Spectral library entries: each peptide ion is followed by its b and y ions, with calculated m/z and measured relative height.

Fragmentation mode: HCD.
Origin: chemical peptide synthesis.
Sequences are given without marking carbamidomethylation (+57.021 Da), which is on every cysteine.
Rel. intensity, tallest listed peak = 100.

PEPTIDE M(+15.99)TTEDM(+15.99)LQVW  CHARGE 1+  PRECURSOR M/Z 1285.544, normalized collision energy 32
205.097	15	y1
249.090	69	b2
304.166	7	y2
350.138	13	b3
479.181	33	b4
594.208	100	b5
741.243	64	b6
807.371	20	y6
982.386	29	b8
1081.454	10	b9

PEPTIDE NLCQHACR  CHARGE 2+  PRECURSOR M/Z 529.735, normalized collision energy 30
175.119	11	y1
228.134	24	b2
272.126	4	y4^2+
335.150	17	y2
336.156	4	y5^2+
388.165	14	b3
406.187	32	y3
416.171	59	y6^2+
472.713	34	y7^2+
516.224	2	b4
543.246	46	y4
653.282	9	b5
671.304	43	y5
724.320	6	b6
831.335	100	y6
884.350	3	b7
944.419	3	y7

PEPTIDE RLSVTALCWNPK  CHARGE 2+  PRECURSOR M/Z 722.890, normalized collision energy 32
147.113	32	y1
244.166	100	y2
358.208	19	y3
544.288	8	y4
544.289	8	b9^2+
557.341	5	b5
628.378	6	b6
704.318	7	y5
741.462	36	b7
901.492	28	b8
1087.572	22	b9
1201.615	92	b10

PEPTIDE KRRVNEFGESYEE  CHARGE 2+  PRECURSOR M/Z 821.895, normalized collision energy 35
148.060	13	y1
277.103	11	y2
285.203	7	b2
392.233	19	b6^2+
440.166	7	y3
441.304	8	b3
465.767	7	b7^2+
494.278	15	b8^2+
540.373	4	b4
558.799	71	b9^2+
602.315	19	b10^2+
654.416	6	b5
683.847	23	b11^2+
748.368	100	b12^2+
783.458	9	b6
1358.586	5	y11

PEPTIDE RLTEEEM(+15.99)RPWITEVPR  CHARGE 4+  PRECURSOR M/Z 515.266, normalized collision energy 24
136.589	1	y2^2+
175.119	3	y1
186.124	1	y3^2+
250.645	1	y4^2+
270.192	2	b2
272.172	19	y2
301.169	24	y5^2+
315.166	1	b5^2+
357.711	1	y6^2+
371.240	27	y3
379.688	1	b6^2+
448.884	6	b10^3+
477.247	11	y11^3+
499.277	3	y8^2+
500.283	55	y4
520.261	12	y12^3+
531.256	6	b8^2+
563.275	1	y13^3+
577.327	4	y9^2+
579.782	2	b9^2+
596.298	1	b14^3+
601.330	80	y5
629.325	9	b5
650.845	12	y10^2+
672.822	100	b10^2+
714.414	2	y6
715.366	21	y11^2+
729.364	62	b11^2+
758.368	5	b6
779.888	9	y12^2+